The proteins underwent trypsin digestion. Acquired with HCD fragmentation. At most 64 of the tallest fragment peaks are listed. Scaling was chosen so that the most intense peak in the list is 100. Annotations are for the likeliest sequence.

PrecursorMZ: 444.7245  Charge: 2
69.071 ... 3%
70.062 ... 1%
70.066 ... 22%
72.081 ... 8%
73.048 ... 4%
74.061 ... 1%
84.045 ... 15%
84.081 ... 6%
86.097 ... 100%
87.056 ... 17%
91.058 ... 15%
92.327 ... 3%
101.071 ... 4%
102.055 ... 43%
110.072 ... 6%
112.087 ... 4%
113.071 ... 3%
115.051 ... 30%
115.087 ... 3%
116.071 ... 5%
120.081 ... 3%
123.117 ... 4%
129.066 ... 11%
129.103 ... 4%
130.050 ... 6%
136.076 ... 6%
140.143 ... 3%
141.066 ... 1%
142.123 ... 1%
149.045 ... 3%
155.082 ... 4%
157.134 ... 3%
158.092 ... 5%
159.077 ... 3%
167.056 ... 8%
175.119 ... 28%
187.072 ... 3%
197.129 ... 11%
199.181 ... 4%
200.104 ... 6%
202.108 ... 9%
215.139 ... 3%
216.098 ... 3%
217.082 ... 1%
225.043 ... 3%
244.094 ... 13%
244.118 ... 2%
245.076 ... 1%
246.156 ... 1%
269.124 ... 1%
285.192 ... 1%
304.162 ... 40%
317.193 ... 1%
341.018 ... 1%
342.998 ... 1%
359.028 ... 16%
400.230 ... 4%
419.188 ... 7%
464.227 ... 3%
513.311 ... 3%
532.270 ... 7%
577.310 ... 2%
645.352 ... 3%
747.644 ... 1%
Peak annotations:
- Imm-E-H2O, 84.045
- Imm-L/I, 86.097
- a2, 87.056
- Imm-E, 102.055
- Imm-R-NH3, 112.087
- b2, 115.051
- y1-NH3, 158.092
- GE-CO internal, 159.077
- y1, 175.119
- GE internal, 187.072
- a3, 216.098
- DE-CO internal, 217.082
- b3, 244.094
- DE internal, 245.076
- y2, 304.162
- y3, 419.188
- y4, 532.270
- y5, 645.352
Top candidate: GGEIIDER [99%]
Elemental formula: C36H61N11O15 | Explained intensity: 60% | Cleavages seen: 6 of 7 | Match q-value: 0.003 | Precursor neutral mass: 887.434 Da | Cleavage: one end was not made by the enzyme | Order not fixed by the main ion series: none